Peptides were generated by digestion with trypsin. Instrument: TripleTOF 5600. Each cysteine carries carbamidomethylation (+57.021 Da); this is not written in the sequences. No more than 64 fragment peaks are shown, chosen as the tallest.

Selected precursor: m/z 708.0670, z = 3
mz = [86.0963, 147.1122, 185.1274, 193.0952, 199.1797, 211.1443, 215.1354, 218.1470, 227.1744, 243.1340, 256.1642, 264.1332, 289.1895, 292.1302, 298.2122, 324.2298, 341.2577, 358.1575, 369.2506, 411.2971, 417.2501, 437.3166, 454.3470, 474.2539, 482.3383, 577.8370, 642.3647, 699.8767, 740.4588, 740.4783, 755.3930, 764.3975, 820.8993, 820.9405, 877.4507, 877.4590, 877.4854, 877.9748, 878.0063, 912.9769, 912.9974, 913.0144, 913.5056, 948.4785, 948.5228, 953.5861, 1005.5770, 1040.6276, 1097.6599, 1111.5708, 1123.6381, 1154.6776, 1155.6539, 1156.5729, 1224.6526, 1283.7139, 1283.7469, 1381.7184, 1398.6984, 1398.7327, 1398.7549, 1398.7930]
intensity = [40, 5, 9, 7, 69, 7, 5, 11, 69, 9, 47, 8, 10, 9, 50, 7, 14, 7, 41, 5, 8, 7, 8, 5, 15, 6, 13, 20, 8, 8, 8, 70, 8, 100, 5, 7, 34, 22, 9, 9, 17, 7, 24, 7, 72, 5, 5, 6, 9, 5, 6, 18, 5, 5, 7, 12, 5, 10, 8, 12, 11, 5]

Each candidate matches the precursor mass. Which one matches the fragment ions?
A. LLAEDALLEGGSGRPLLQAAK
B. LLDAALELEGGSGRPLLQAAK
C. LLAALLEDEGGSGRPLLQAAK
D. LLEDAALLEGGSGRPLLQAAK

Result: C, LLAALLEDEGGSGRPLLQAAK. Matching the b and y ions to the spectrum gives 16 for A, 14 for B, 23 for C and 14 for D.

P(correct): 0.99
Marked peaks: 820.9405 (y16^2); 948.5228 (y19^2); 764.3975 (y15^2); 227.1744 (b2); 199.1797 (a2); 298.2122 (b3); 369.2506 (b4); 86.0963 (imm L/I); 877.4854 (y17^2); 913.5056 (y18^2+i); 699.8767 (y14^2); 1154.6776 (y12); 912.9974 (y18^2); 482.3383 (b5); 341.2577 (a4); 642.3647 (y13^2); 1398.7327 (y14); 1283.7139 (y13); 218.1470 (y2); 289.1895 (y3); 1381.7184 (y14-NH3); 243.1340 (internal LE); 1097.6599 (y11); 740.4588 (y7); 417.2501 (y4); 755.3930 (y15-H2O^2); 324.2298 (internal PLL); 211.1443 (internal PL); 577.8370 (y12^2); 1040.6276 (y10); 953.5861 (y9); 147.1122 (y1)